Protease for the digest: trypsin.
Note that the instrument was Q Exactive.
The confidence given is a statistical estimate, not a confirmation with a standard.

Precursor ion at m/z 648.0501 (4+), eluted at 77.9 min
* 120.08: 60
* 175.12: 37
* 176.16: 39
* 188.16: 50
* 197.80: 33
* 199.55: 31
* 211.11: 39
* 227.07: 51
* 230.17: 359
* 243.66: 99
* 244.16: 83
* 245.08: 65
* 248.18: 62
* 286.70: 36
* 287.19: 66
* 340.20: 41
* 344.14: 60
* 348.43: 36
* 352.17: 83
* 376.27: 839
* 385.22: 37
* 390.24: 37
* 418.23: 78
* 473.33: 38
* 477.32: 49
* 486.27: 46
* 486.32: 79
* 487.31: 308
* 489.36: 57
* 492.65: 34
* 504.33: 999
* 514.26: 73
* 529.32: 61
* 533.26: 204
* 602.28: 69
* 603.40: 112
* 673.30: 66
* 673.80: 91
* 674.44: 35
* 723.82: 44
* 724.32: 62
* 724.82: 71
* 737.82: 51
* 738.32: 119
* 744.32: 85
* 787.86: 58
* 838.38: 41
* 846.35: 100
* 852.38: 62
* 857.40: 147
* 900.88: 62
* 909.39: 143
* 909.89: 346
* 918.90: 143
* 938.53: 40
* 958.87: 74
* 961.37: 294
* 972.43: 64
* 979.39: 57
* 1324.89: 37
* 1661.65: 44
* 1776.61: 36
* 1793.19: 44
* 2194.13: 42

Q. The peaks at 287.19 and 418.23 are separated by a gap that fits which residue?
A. Subtraction gives 131.04, which matches the residue mass of methionine (M) (131.04).

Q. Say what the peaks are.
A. 376.27 y1, 504.33 y2, 603.40 y3, 674.44 y4, 287.19 b1, 418.23 b2, 533.26 b3, 486.32 y2-H2O, 487.31 y2-NH3, 244.16 y2-NH3²⁺, 602.28 b4-H3PO4, 846.35 b6-H3PO4, 961.37 b7-H3PO4, 673.30 b10-H3PO4²⁺, 737.82 b11-H3PO4²⁺, 909.39 b14-H3PO4²⁺, 390.24 a2, 227.07 internal-ED-H2O, 245.08 internal-ED, 344.14 internal-DDL, 385.22 internal-DLR, 514.26 internal-LRDE, 230.17 tag ion, 673.80 b10-H3PO4²⁺ isotope

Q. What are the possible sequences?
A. (+229.16)-GMDS(+79.97)EDDLRDEVEDAVQK(+229.16)
Estimated confidence: 99%

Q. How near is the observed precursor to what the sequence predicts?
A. By calculation the m/z is 648.0502, which means an error of -0.2 ppm.